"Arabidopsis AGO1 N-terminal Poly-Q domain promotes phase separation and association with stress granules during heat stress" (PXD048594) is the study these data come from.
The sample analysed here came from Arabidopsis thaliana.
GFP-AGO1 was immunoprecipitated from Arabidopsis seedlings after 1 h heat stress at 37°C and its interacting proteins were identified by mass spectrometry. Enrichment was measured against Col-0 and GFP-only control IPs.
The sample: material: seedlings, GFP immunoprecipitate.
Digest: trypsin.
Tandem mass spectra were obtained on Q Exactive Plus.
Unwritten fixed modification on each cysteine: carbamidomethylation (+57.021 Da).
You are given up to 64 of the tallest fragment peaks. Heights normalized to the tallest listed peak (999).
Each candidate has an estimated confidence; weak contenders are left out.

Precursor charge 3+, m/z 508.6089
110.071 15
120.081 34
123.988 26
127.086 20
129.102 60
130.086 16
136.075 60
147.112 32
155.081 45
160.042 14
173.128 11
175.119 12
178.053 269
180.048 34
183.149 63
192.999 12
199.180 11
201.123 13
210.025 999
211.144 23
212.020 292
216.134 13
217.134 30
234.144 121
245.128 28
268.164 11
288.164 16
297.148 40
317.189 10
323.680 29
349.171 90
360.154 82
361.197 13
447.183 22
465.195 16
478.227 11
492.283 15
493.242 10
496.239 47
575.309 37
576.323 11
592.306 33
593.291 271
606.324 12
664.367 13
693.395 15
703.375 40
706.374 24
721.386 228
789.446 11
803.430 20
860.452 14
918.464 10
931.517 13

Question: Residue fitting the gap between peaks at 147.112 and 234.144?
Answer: Taking the difference yields 87.032, in agreement with serine (S), residue mass 87.032.

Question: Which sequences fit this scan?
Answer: KSLYTAGPLPFDSK 0.99

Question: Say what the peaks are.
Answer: 147.112: y1+; 234.144: y2+; 349.171: y3+; 496.239: y4+; 593.291: y5+; 297.148: y5++; 706.374: y6+; 803.430: y7+; 860.452: y8+; 216.134: b2+; 492.283: b4+; 664.367: b6+; 721.386: b7+; 361.197: b7++; 931.517: b9+; 129.102: y1-H2O+; 130.086: y1-NH3+; 478.227: y4-H2O+; 288.164: b5-H2O++; 323.680: b6-H2O++; 703.375: b7-H2O+; 693.395: a7+; 268.164: internal GPL; 360.154: internal PFD; 447.183: internal PFDS; 120.081: imm(F); 136.075: imm(Y)

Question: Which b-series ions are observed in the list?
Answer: b2, b4, b6, b7 and b9.

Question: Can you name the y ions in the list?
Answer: y1, y2, y3, y4, y5, y6, y7 and y8.